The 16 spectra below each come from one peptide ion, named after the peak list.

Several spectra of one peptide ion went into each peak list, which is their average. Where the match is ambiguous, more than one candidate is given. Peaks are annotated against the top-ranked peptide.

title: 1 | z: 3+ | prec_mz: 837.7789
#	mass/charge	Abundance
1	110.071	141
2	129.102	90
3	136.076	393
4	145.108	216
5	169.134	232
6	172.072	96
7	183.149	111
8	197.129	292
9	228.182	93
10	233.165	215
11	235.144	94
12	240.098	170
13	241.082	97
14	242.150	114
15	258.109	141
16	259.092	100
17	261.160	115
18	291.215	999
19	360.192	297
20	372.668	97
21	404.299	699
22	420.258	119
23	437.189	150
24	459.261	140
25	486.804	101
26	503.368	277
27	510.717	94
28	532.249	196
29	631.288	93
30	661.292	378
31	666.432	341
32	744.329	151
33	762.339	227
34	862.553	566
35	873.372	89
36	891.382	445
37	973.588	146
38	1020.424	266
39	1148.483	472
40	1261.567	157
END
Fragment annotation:
| m/z | ion |
|---|---|
| 136.08 | imm(Y) |
| 145.11 | tag ion |
| 169.13 | internal-PV-28 |
| 197.13 | internal-PV |
| 233.17 | internal-LF-28 |
| 240.10 | internal-EQ-18 |
| 241.08 | internal-EE-18 |
| 242.15 | internal-QL |
| 258.11 | internal-EQ |
| 259.09 | internal-EE |
| 261.16 | internal-LF |
| 291.22 | y1 |
| 360.19 | internal-PVY |
| 404.30 | y2 |
| 459.26 | internal-PVYV |
| 503.37 | y3 |
| 532.25 | b4 |
| 661.29 | b5 |
| 666.43 | y4 |
| 744.33 | b6-18 |
| 762.34 | b6 |
| 862.55 | y6 |
| 873.37 | b7-18 |
| 891.38 | b7 |
| 973.59 | y7-17 |
| 1020.42 | b8 |
| 1148.48 | b9 |
| 1261.57 | b10 |
Ranked matches: {"(itraq4)-NGSEETEEQLFIQPVYVLK(itraq4)": "99%"}
Modifications: an iTRAQ 4-plex tag on the N-terminus and an iTRAQ 4-plex tag on K19; Backbone bonds with an ion: 12 of 18; Residues whose order the peaks leave open: N1-E4, F11-Q13, P14-V15

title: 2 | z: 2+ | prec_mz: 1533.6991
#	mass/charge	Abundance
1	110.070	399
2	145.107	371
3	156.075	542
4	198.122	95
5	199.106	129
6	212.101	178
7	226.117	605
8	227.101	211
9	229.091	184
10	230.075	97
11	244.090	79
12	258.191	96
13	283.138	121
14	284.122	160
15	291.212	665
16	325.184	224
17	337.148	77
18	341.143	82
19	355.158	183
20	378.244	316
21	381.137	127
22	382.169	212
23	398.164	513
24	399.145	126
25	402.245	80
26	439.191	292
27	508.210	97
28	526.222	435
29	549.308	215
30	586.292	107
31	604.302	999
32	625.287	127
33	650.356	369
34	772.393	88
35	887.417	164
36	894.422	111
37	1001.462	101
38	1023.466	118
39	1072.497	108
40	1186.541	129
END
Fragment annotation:
| m/z | ion |
|---|---|
| 145.11 | tag ion |
| 291.21 | y1 |
| 378.24 | y2 |
| 549.31 | y4 |
| 650.36 | y5 |
| 894.42 | y7 |
| 1023.47 | y8 |
Ranked matches: {"(itraq4)-NNNNNNNIDNTELNGMIEEDTGNSK(itraq4)": "90%"}
Modifications: an iTRAQ 4-plex tag on the N-terminus and an iTRAQ 4-plex tag on K25; Backbone bonds with an ion: 6 of 24; Residues whose order the peaks leave open: N1-I17, E19-D20, G22-N23

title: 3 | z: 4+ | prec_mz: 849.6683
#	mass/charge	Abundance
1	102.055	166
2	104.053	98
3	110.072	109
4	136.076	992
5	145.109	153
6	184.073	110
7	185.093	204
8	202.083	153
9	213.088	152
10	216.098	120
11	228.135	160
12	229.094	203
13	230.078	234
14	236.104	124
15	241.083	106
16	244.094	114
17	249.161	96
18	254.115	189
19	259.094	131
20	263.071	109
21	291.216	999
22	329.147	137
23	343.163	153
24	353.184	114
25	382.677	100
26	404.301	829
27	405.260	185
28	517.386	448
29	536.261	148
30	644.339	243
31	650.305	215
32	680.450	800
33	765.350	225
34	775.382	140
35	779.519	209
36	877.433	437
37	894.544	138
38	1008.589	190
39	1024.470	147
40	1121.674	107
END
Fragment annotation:
| m/z | ion |
|---|---|
| 104.05 | imm(M) |
| 136.08 | imm(Y) |
| 145.11 | tag ion |
| 184.07 | internal-NS-18 |
| 185.09 | internal-SP |
| 202.08 | internal-NS |
| 216.10 | internal-TN |
| 228.14 | internal-NI |
| 229.09 | internal-NN |
| 230.08 | internal-ND |
| 263.07 | internal-M(ox)D |
| 291.22 | y1 |
| 329.15 | internal-NDV |
| 343.16 | internal-LND |
| 404.30 | y2 |
| 517.39 | y3 |
| 536.26 | b3 |
| 650.31 | b4 |
| 680.45 | y4 |
| 779.52 | y5 |
| 877.43 | b6 |
| 894.54 | y6 |
| 1008.59 | y7 |
| 1024.47 | b7 |
| 1121.67 | y8 |
Ranked matches: {"(itraq4)-NYNNNIM(ox)DTTTNSSSSPSSVLNDVYIIK(itraq4)": "90%"}
Modifications: an iTRAQ 4-plex tag on the N-terminus, oxidation on M7 and an iTRAQ 4-plex tag on K28; Backbone bonds with an ion: 12 of 27; Residues whose order the peaks leave open: N1-N3, N5-I6, D8-V20

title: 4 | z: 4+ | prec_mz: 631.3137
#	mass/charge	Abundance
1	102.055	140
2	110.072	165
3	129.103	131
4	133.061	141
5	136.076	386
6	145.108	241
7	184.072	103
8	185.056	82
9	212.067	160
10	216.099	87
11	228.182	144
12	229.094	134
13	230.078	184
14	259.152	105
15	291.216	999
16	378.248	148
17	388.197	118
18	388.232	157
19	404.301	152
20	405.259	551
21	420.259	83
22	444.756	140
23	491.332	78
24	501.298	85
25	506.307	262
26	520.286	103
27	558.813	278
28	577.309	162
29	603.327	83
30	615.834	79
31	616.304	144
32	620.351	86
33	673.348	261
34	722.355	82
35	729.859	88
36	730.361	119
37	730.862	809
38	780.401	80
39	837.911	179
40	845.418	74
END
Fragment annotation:
| m/z | ion |
|---|---|
| 102.06 | imm(E) |
| 145.11 | tag ion |
| 216.10 | internal-NT |
| 229.09 | internal-NN |
| 230.08 | internal-DN |
| 259.15 | b1 |
| 291.22 | y1 |
| 388.20 | b2 |
| 388.23 | y2-17 |
| 405.26 | y2 |
| 444.76 | b5^2 |
| 506.31 | y3 |
| 558.81 | b7^2 |
| 603.33 | y4-17 |
| 615.83 | b8^2 |
| 616.30 | b4 |
| 620.35 | y4 |
| 673.35 | b9^2 |
| 722.36 | b10-17^2 |
| 730.86 | b10^2 |
| 780.40 | b11^2 |
| 837.91 | b12^2 |
Ranked matches: {"(itraq4)-NEIDK(itraq4)LDNDDVDNNNTNK(itraq4)": "99%"}
Modifications: an iTRAQ 4-plex tag on the N-terminus, an iTRAQ 4-plex tag on K5 and an iTRAQ 4-plex tag on K18; Backbone bonds with an ion: 14 of 17; Residues whose order the peaks leave open: I3-D4, L6-D7

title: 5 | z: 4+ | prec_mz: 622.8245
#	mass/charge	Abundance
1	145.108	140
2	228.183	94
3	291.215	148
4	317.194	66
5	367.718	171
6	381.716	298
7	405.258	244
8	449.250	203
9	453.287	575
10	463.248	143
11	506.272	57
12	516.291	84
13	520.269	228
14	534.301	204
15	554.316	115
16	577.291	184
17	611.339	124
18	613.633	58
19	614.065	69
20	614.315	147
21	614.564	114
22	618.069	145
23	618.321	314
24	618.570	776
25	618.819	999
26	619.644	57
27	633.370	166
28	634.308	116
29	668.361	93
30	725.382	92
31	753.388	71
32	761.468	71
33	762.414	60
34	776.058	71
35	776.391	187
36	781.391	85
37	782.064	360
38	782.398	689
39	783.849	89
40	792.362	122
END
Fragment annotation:
| m/z | ion |
|---|---|
| 145.11 | tag ion |
| 291.22 | y1 |
| 317.19 | b3^2 |
| 381.72 | b4^2 |
| 405.26 | y2 |
| 453.29 | y5^2 |
| 463.25 | b5^2 |
| 516.29 | y3-18 |
| 520.27 | b6^2 |
| 534.30 | y3 |
| 554.32 | y7^2 |
| 577.29 | b7^2 |
| 611.34 | y8^2 |
| 618.32 | precursor-18^4 |
| 618.57 | precursor-17^4 |
| 618.82 | precursor-17^4 M+1 |
| 634.31 | b8^2 |
| 668.36 | y9^2 |
| 725.38 | y10^2 |
| 782.40 | y11^2 |
| 783.85 | b11-17^2 |
| 792.36 | b11^2 |
Ranked matches: {"(itraq4)-SEK(itraq4)EYNNNNSDK(itraq4)VENK(itraq4)": "99%"}
Modifications: an iTRAQ 4-plex tag on the N-terminus, an iTRAQ 4-plex tag on K3, an iTRAQ 4-plex tag on K12 and an iTRAQ 4-plex tag on K16; Backbone bonds with an ion: 11 of 15; Residues whose order the peaks leave open: S1-K3, S10-D11, K12-V13

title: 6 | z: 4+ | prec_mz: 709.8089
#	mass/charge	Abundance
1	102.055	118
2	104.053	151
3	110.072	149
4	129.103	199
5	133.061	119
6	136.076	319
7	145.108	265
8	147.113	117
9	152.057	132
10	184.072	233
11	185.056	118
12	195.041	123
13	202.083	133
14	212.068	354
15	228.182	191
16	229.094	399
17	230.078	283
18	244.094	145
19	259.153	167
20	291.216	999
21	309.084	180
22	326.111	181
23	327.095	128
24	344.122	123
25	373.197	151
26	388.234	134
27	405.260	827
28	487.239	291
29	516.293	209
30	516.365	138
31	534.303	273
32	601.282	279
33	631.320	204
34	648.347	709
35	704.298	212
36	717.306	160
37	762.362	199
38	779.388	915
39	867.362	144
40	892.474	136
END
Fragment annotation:
| m/z | ion |
|---|---|
| 102.06 | imm(E) |
| 104.05 | imm(M) |
| 145.11 | tag ion |
| 184.07 | internal-SN-18 |
| 202.08 | internal-SN |
| 229.09 | internal-NN |
| 230.08 | internal-ND |
| 244.09 | internal-NE |
| 259.15 | b1 |
| 291.22 | y1 |
| 344.12 | internal-NND |
| 373.20 | b2 |
| 388.23 | y2-17 |
| 405.26 | y2 |
| 487.24 | b3 |
| 516.29 | y3-18 |
| 534.30 | y3 |
| 601.28 | b4 |
| 631.32 | y4-17 |
| 648.35 | y4 |
| 762.36 | y5-17 |
| 779.39 | y5 |
| 892.47 | y6 |
Ranked matches: {"(itraq4)-NNNNDSNNNNDNNNNNIMNENK(itraq4)": "90%"}
Modifications: an iTRAQ 4-plex tag on the N-terminus and an iTRAQ 4-plex tag on K22; Backbone bonds with an ion: 10 of 21; Residues whose order the peaks leave open: D5-N16

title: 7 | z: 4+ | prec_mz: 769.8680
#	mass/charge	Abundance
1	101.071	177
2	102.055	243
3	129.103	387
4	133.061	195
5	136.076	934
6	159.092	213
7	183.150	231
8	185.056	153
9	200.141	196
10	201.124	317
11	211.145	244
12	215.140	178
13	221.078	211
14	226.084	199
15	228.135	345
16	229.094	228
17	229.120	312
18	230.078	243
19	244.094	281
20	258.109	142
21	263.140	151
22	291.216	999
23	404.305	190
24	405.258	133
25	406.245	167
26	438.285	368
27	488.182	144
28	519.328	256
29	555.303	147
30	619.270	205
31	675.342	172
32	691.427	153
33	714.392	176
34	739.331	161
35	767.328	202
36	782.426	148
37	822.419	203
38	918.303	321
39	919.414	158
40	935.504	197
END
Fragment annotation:
| m/z | ion |
|---|---|
| 102.06 | imm(E) |
| 291.22 | y1 |
| 406.25 | y2 |
| 519.33 | y3 |
| 555.30 | b4-98 |
| 739.33 | a5 |
| 767.33 | b5 |
| 782.43 | b6-98 |
Ranked matches: {"(itraq4)-NNS(ph)LNINNEFVEINDNNFIDLDK(itraq4)": "90%"}
Modifications: an iTRAQ 4-plex tag on the N-terminus, phosphorylation on S3 and an iTRAQ 4-plex tag on K23; Backbone bonds with an ion: 4 of 22; Residues whose order the peaks leave open: N1-N5, I6-D20

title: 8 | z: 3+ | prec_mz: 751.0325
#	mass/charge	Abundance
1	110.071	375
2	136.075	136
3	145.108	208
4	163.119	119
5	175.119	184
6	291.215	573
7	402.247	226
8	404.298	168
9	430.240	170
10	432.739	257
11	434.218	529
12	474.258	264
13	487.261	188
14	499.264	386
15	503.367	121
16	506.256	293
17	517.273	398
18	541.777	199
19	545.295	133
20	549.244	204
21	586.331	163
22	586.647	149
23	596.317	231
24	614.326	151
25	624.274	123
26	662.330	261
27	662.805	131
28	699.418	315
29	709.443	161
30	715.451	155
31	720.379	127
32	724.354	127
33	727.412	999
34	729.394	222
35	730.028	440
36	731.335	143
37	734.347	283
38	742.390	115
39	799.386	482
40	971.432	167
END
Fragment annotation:
| m/z | ion |
|---|---|
| 110.07 | imm(H) |
| 145.11 | tag ion |
| 175.12 | y1 |
| 434.22 | y3 |
| 499.26 | b4-17 |
| 549.24 | y4 |
| 596.32 | b5-17 |
| 662.33 | y5 |
| 799.39 | y6 |
| 971.43 | y8 |
Ranked matches: {"(itraq4)-NGLSPIHM(ox)AAQGDHLDC(cam)VR": "90%"}
Modifications: an iTRAQ 4-plex tag on the N-terminus, oxidation on M8 and carbamidomethylation on C17; Backbone bonds with an ion: 6 of 18; Residues whose order the peaks leave open: N1-Q11, G12-D13, C17-V18

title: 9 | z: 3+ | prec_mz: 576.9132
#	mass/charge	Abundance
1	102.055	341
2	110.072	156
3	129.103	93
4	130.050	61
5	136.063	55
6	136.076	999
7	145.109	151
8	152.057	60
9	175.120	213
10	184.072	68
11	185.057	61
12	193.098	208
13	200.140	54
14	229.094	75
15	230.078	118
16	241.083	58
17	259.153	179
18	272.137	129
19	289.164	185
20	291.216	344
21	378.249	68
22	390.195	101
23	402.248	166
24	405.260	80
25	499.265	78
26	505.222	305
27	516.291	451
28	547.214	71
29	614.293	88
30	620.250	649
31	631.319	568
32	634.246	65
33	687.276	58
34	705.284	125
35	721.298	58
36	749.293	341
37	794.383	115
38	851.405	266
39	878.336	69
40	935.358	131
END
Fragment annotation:
| m/z | ion |
|---|---|
| 102.06 | imm(E) |
| 136.08 | imm(Y) |
| 145.11 | tag ion |
| 175.12 | y1 |
| 230.08 | internal-DN |
| 259.15 | b1 |
| 272.14 | y2-17 |
| 289.16 | y2 |
| 390.20 | b2 |
| 402.25 | y3 |
| 499.27 | y4-17 |
| 505.22 | b3 |
| 516.29 | y4 |
| 614.29 | y5-17 |
| 620.25 | b4 |
| 631.32 | y5 |
| 721.30 | a5 |
| 749.29 | b5 |
| 794.38 | y6 |
| 851.41 | y7 |
| 878.34 | b6 |
| 935.36 | b7 |
Ranked matches: {"(itraq4)-NMDDEEGYDNINR": "99%"}
Modifications: an iTRAQ 4-plex tag on the N-terminus; Backbone bonds with an ion: 12 of 12; Residues whose order the peaks leave open: none

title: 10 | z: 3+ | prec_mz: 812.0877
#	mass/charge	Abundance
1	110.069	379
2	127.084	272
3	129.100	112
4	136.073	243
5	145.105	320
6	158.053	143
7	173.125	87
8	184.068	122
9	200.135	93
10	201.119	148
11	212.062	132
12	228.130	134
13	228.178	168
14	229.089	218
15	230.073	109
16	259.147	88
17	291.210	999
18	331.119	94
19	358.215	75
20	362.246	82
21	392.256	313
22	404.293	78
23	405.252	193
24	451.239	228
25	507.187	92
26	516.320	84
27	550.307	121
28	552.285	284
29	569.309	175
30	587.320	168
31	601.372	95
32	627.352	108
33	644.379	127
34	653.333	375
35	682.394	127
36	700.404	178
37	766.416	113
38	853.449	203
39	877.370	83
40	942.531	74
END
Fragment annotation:
| m/z | ion |
|---|---|
| 145.11 | tag ion |
| 259.15 | b1 |
| 291.21 | y1 |
| 358.22 | b2 |
| 405.25 | y2 |
| 552.29 | y3 |
| 569.31 | b4-18 |
| 587.32 | b4 |
| 682.39 | b5-18 |
| 700.40 | b5 |
| 942.53 | b7 |
Ranked matches: {"(itraq4)-NVQTLIELNNNLENEM(ox)NK(itraq4)": "90%"}
Modifications: an iTRAQ 4-plex tag on the N-terminus, oxidation on M16 and an iTRAQ 4-plex tag on K18; Backbone bonds with an ion: 8 of 17; Residues whose order the peaks leave open: Q3-T4, I6-E7, L8-E15

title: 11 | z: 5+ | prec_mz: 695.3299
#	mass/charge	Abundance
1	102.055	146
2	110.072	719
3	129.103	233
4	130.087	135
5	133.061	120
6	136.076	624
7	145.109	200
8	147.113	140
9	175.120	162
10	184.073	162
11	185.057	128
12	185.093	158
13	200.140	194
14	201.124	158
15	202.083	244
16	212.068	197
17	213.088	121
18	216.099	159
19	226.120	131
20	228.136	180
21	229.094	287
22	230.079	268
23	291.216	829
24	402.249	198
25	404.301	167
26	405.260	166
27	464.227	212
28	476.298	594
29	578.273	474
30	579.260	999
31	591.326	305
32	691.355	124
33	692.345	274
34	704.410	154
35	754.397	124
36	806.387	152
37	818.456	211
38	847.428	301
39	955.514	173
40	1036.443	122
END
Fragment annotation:
| m/z | ion |
|---|---|
| 102.06 | imm(E) |
| 110.07 | imm(H) |
| 145.11 | tag ion |
| 184.07 | internal-NS-18 |
| 200.14 | internal-LN-28 |
| 202.08 | internal-NS |
| 216.10 | internal-TN |
| 228.14 | internal-LN |
| 229.09 | internal-NN |
| 230.08 | internal-ND |
| 291.22 | y1 |
| 402.25 | y2-17 |
| 476.30 | y3 |
| 578.27 | b4 |
| 591.33 | y4 |
| 691.36 | b5 |
| 704.41 | y5 |
| 754.40 | y13^2 |
| 818.46 | y6 |
| 847.43 | y15^2 |
| 955.51 | y7 |
Ranked matches: {"(itraq4)-NGFDLNDDTTNSNNLGEGTHSAVHNLDGQK(itraq4)": "90%"}
Modifications: an iTRAQ 4-plex tag on the N-terminus and an iTRAQ 4-plex tag on K30; Backbone bonds with an ion: 10 of 29; Residues whose order the peaks leave open: N1-D4, N6-L15, G16-E17, G18-V23, G28-Q29

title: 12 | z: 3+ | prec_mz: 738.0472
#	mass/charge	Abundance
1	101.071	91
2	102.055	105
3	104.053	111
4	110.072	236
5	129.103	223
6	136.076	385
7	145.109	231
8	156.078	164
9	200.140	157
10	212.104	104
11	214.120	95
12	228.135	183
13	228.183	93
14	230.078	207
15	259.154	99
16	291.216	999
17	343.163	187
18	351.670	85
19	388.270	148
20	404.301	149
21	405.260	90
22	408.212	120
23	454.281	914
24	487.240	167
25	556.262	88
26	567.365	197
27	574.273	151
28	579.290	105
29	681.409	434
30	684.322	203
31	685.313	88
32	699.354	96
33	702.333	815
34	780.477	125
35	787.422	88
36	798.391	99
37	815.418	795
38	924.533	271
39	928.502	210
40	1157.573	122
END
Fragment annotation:
| m/z | ion |
|---|---|
| 101.07 | imm(Q) |
| 104.05 | imm(M) |
| 136.08 | imm(Y) |
| 145.11 | tag ion |
| 200.14 | internal-IN-28 |
| 214.12 | internal-VN |
| 228.14 | internal-IN |
| 230.08 | internal-ND |
| 259.15 | b1 |
| 291.22 | y1 |
| 343.16 | internal-IND |
| 454.28 | y2 |
| 487.24 | b3 |
| 556.26 | b4-18 |
| 567.37 | y3 |
| 574.27 | b4 |
| 681.41 | y4 |
| 684.32 | b5-18 |
| 702.33 | b5 |
| 780.48 | y5 |
| 787.42 | a6 |
| 798.39 | b6-17 |
| 815.42 | b6 |
| 924.53 | y7 |
| 928.50 | b7 |
| 1157.57 | b9 |
Ranked matches: {"(itraq4)-NNNSQLINDMGSVNIYK(itraq4)": "99%"}
Modifications: an iTRAQ 4-plex tag on the N-terminus and an iTRAQ 4-plex tag on K17; Backbone bonds with an ion: 13 of 16; Residues whose order the peaks leave open: N8-D9, G11-S12

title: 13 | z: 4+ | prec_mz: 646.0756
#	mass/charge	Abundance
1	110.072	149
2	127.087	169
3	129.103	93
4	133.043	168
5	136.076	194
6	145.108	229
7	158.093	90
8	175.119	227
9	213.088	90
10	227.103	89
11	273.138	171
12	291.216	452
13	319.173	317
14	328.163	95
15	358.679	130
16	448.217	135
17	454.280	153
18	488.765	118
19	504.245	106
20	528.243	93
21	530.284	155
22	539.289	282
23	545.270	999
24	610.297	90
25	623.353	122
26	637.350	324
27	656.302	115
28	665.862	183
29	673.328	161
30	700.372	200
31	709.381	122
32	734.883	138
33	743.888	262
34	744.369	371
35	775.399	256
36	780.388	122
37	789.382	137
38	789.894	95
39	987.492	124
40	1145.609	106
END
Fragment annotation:
| m/z | ion |
|---|---|
| 133.04 | imm(C(cam)) |
| 145.11 | tag ion |
| 158.09 | y1-17 |
| 175.12 | y1 |
| 227.10 | internal-PE |
| 273.14 | y5^2 |
| 319.17 | y3 |
| 328.16 | y6-18^2 |
| 448.22 | y4 |
| 488.77 | b6^2 |
| 504.25 | b3 |
| 528.24 | y5-17 |
| 530.28 | b7-18^2 |
| 539.29 | b7^2 |
| 545.27 | y5 |
| 637.35 | b9^2 |
| 656.30 | y6-17 |
| 665.86 | b10^2 |
| 673.33 | y6 |
| 700.37 | b11-18^2 |
| 709.38 | b11^2 |
| 744.37 | y7 |
| 780.39 | b12-18^2 |
| 987.49 | y9-17 |
Ranked matches: {"(itraq4)-TEEAEK(itraq4)TPVGSC(cam)FLAQPESGR": "99%"}
Modifications: an iTRAQ 4-plex tag on the N-terminus, an iTRAQ 4-plex tag on K6 and carbamidomethylation on C12; Backbone bonds with an ion: 12 of 20; Residues whose order the peaks leave open: T1-E3, A4-K6, P8-V9, C12-L14, S19-G20

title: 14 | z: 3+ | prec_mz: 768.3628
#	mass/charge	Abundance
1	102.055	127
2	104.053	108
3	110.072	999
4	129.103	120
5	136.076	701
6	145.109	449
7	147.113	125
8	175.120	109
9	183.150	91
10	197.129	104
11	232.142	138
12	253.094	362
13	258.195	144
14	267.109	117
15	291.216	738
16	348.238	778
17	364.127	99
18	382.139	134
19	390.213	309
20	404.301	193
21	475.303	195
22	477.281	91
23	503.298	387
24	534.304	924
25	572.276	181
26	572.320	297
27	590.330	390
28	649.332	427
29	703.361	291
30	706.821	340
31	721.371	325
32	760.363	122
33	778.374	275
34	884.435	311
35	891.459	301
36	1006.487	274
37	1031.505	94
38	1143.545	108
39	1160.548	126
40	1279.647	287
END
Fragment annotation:
| m/z | ion |
|---|---|
| 102.06 | imm(E) |
| 104.05 | imm(M) |
| 110.07 | imm(H) |
| 136.08 | imm(Y) |
| 145.11 | tag ion |
| 232.14 | b1 |
| 253.09 | internal-HD |
| 267.11 | internal-EH |
| 291.22 | y1 |
| 348.24 | y2 |
| 382.14 | internal-SMY |
| 390.21 | b3 |
| 475.30 | a4 |
| 477.28 | y3 |
| 503.30 | b4 |
| 534.30 | y4 |
| 572.28 | y9^2 |
| 572.32 | b5-18 |
| 590.33 | b5 |
| 649.33 | y5 |
| 703.36 | b6-18 |
| 706.82 | b11^2 |
| 721.37 | b6 |
| 760.36 | y6-18 |
| 778.37 | y6 |
| 884.44 | b7 |
| 891.46 | y7 |
| 1006.49 | y8 |
| 1031.51 | b8 |
| 1143.55 | y9 |
| 1160.55 | b9 |
Ranked matches: {"(itraq4)-STGISMYFEHDLEDGEGK(itraq4)": "99%"}
Modifications: an iTRAQ 4-plex tag on the N-terminus and an iTRAQ 4-plex tag on K18; Backbone bonds with an ion: 16 of 17; Residues whose order the peaks leave open: T2-G3

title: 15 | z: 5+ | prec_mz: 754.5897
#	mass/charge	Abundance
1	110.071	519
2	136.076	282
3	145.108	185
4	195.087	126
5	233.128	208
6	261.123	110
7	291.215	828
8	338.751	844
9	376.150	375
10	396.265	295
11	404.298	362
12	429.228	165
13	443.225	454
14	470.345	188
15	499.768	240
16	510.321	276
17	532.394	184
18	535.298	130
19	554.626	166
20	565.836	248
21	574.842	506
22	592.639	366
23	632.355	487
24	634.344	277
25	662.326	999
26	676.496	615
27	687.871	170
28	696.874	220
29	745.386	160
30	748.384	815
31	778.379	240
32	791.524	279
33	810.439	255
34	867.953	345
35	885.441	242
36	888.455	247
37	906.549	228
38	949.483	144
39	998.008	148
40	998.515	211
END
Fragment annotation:
| m/z | ion |
|---|---|
| 110.07 | imm(H) |
| 136.08 | imm(Y) |
| 145.11 | tag ion |
| 195.09 | internal-GH |
| 233.13 | internal-PY-28 |
| 261.12 | internal-PY |
| 291.22 | y1 |
| 338.75 | y3^2 |
| 376.15 | internal-PYD |
| 396.27 | y4^2 |
| 404.30 | y2 |
| 510.32 | y6^2 |
| 565.84 | y7-18^2 |
| 574.84 | y7^2 |
| 632.36 | y8^2 |
| 676.50 | y3 |
| 687.87 | y9-18^2 |
| 696.87 | y9^2 |
| 745.39 | y10-17^2 |
| 791.52 | y4 |
| 810.44 | y11^2 |
| 867.95 | y12^2 |
| 906.55 | y5 |
| 949.48 | y13^2 |
| 998.01 | y14^2 |
| 998.52 | y14^2 M+1 |
Ranked matches: {"(itraq4)-NNIFNHIIVGHQENPYDINEDEIDDK(itraq4)LK(itraq4)": "90%"}
Modifications: an iTRAQ 4-plex tag on the N-terminus, an iTRAQ 4-plex tag on K26 and an iTRAQ 4-plex tag on K28; Backbone bonds with an ion: 13 of 27; Residues whose order the peaks leave open: N1-N14, I18-N19

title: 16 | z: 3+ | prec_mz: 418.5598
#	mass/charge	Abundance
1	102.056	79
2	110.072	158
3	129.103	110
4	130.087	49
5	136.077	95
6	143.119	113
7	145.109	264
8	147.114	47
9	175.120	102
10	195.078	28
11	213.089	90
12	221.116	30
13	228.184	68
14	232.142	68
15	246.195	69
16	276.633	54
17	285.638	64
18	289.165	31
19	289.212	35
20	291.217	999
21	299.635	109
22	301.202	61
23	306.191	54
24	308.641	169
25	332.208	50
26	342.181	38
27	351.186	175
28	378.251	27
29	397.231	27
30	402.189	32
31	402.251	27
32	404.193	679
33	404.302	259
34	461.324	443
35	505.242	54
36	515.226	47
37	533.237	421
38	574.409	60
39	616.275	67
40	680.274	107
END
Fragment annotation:
| m/z | ion |
|---|---|
| 102.06 | imm(E) |
| 145.11 | tag ion |
| 232.14 | b1 |
| 289.17 | b2 |
| 291.22 | y1 |
| 397.23 | precursor-64^3 |
| 404.19 | b3 |
| 404.30 | y2 |
| 461.32 | y3 |
| 505.24 | a4 |
| 515.23 | b4-18 |
| 533.24 | b4 |
| 574.41 | y4 |
| 616.28 | b5-64 |
| 680.27 | b5 |
Ranked matches: {"(itraq4)-SGDEM(ox)IGLK(itraq4)": "99%"}
Modifications: an iTRAQ 4-plex tag on the N-terminus, oxidation on M5 and an iTRAQ 4-plex tag on K9; Backbone bonds with an ion: 8 of 8; Residues whose order the peaks leave open: none

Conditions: Species of origin: Plasmodium falciparum. Ion dissociation was performed by HCD.